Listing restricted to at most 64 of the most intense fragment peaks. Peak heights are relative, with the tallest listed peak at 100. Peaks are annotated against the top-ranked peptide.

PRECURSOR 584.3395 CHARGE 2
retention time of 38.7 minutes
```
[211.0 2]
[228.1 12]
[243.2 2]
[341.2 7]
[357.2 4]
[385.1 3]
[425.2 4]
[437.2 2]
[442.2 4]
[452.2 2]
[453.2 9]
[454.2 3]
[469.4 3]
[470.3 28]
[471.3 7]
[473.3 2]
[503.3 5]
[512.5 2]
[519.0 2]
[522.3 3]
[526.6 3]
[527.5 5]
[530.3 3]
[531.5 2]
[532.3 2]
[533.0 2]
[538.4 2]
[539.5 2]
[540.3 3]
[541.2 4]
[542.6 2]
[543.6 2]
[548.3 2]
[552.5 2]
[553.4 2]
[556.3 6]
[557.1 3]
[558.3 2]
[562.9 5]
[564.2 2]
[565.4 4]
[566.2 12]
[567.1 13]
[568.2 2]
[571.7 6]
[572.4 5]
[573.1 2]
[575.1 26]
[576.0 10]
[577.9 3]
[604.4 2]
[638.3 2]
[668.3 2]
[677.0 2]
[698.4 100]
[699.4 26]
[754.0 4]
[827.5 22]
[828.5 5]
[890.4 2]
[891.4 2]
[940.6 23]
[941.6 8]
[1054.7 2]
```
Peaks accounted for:
m/z 473.3: y(5)
m/z 530.3: y(6)
m/z 698.4: y(8)
m/z 827.5: y(9)
m/z 940.6: y(10)
m/z 228.1: b(2)
m/z 341.2: b(3)
m/z 470.3: b(4)
m/z 638.3: b(6)
m/z 243.2: y(2)-NH3
m/z 211.0: b(2)-NH3
m/z 452.2: b(4)-H2O
m/z 453.2: b(4)-NH3
m/z 890.4: b(10)-H2O
m/z 442.2: a(4)
m/z 575.1: prec-H2O²⁺
m/z 454.2: b(4)-NH3 isotope
m/z 471.3: b(4) isotope
m/z 699.4: y(8) isotope
m/z 828.5: y(9) isotope
m/z 941.6: y(10) isotope
Proposed peptide: INLEPAGGGVIK - 0.99
Formula: C52H90N14O16
Calculated monoisotopic mass: 1166.6659 Da
Precursor error: -1.3 ppm
Backbone bonds with an ion: 5 of 11
Observed mass: 1166.664 Da

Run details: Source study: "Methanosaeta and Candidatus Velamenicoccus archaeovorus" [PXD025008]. Digested with trypsin. The instrument was LTQ Orbitrap Velos, and the fragmentation method was CID. Fragment tolerance: 0.5 m/z.